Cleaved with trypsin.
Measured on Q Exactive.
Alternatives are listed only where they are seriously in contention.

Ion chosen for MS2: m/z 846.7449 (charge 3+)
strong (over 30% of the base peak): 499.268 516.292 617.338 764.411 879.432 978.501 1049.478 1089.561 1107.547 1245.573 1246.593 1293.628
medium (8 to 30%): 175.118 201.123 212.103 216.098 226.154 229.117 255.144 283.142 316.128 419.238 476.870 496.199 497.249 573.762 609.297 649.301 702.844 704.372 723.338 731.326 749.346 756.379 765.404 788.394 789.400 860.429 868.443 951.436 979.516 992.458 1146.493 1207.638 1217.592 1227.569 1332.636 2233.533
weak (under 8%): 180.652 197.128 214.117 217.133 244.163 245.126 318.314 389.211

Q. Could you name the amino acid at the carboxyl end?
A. Arginine, R.

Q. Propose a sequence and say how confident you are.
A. VPYHPEGPDGPVWEVDFTPPFR (0.99)

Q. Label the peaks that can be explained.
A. 175.118 -> y1; 197.128 -> b2; 201.123 -> EV-28 internal; 217.133 -> PF-28 internal; 229.117 -> EV internal; 245.126 -> PF internal; 316.128 -> WE internal; 419.238 -> y3; 496.199 -> PEGPD internal; 497.249 -> b4; 499.268 -> y4-17; 516.292 -> y4; 573.762 -> b11^2; 617.338 -> y5; 723.338 -> b6; 764.411 -> y6; 879.432 -> y7; 978.501 -> y8; 1049.478 -> b10; 1107.547 -> y9; 1217.592 -> a12; 1227.569 -> b12-18; 1245.573 -> b12; 1293.628 -> y10

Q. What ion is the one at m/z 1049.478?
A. Identity of m/z 1049.478: b10 - the first 10 residues (VPYHPEGPDG), charge 1+.

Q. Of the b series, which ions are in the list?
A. b2, b4, b6, b10, b11 and b12.